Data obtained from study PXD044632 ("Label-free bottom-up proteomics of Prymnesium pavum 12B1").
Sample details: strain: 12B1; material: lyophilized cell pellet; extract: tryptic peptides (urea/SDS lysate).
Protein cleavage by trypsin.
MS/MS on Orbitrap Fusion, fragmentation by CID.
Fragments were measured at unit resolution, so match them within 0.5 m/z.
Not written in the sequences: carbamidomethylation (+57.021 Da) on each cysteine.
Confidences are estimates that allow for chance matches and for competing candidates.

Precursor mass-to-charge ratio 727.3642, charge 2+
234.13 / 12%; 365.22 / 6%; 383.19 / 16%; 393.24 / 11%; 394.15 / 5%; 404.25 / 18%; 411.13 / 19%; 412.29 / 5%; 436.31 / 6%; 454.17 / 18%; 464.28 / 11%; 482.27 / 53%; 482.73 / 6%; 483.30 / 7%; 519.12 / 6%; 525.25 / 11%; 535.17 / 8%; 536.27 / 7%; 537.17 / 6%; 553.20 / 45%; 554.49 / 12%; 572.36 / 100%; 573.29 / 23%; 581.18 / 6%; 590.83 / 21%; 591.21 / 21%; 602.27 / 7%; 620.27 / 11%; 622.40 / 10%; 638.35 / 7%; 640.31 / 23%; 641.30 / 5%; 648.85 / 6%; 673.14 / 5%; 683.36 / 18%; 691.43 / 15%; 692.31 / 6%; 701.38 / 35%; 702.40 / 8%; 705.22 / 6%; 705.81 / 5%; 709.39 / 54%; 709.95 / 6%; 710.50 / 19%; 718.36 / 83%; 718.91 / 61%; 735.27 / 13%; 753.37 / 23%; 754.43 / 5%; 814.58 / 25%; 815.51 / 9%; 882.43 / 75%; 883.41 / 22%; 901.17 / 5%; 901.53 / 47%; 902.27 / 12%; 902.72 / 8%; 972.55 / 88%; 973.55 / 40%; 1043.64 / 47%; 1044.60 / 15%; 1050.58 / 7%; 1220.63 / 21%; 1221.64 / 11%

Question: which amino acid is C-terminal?
It is lysine (K).

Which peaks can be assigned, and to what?
mz,ion
234.13,y2 +SK
404.25,y4 +GL
572.36,y6 +PA
701.38,y7 +E
814.58,y8 +L
901.53,y9 +S
972.55,y10 +A
1043.64,y11 +A
590.83,y12 2+ +H
411.13,b4
482.27,b5 +A
553.20,b6 +A
640.31,b7 +S
753.37,b8 +L
882.43,b9 +E
1050.58,b11 +PA
1220.63,b13 +GL
683.36,y7-H2O
393.24,b4-H2O
464.28,b5-H2O
535.17,b6-H2O
735.27,b8-H2O
383.19,a4
454.17,a5
525.25,a6
554.49,b12 2+ or y6-H2O
718.36,p-H2O 2+
412.29,b4 M+1
573.29,y6 M+1
641.30,b7 M+1
702.40,y7 M+1
754.43,b8 M+1
815.51,y8 M+1
883.41,b9 M+1
973.55,y10 M+1
1044.60,y11 M+1
1221.64,b13 M+1

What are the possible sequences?
GTDHAASLEPAGLSK
Posterior probability: 99%

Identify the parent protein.
PseI/NeuA/B-like domain-containing protein (AB1Y20_020291, A0AB34JWN8), residues 256 to 270; it is shared, with other genes numbering 1.